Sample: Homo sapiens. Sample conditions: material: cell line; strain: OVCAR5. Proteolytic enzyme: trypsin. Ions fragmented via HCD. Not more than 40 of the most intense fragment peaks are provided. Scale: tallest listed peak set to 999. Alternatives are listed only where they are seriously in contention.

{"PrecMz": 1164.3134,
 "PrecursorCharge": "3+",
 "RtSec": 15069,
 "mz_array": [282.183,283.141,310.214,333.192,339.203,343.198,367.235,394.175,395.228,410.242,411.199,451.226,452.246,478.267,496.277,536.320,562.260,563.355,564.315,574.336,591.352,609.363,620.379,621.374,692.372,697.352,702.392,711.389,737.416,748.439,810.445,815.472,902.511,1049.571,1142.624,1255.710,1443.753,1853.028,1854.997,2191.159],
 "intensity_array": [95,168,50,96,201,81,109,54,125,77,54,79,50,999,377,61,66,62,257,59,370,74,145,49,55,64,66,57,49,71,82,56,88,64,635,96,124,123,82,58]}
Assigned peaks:
mz,ion
282.183,internal-PAL
283.141,internal-QPG
333.192,y_2
339.203,internal-IQP
343.198,internal-TIQ
367.235,a_4
395.228,b_4
410.242,internal-QPAL
411.199,internal-QPGQ
451.226,internal-PGQPA
478.267,b_5-H2O
496.277,b_5
564.315,internal-PGQPAL
574.336,y_4
591.352,b_6-H2O
609.363,b_6
620.379,internal-PALPLQ
697.352,internal-PTELQQ
702.392,y_5
737.416,b_7
815.472,y_6
1142.624,y_9
1255.710,y_10
1443.753,y_12
1853.028,y_16
2191.159,y_19
Top candidate: (pyro)-QGLLTIQPGQPALPLQPLAQGMIPTELQQLWK - very likely, 90%
Mods: cyclisation to pyroglutamate on the N-terminus; Molecular formula: C161H260N40O44S; Matched intensity: 84%; Protein match: Forkhead box protein P1 (FOXP1, Q9H334); Residues: 202-233; Order taken from the database: Q1-L4, P8-L13, P14-Q16, P17-Q20, G21-M22, P24-E26, Q29-L30, W31-K32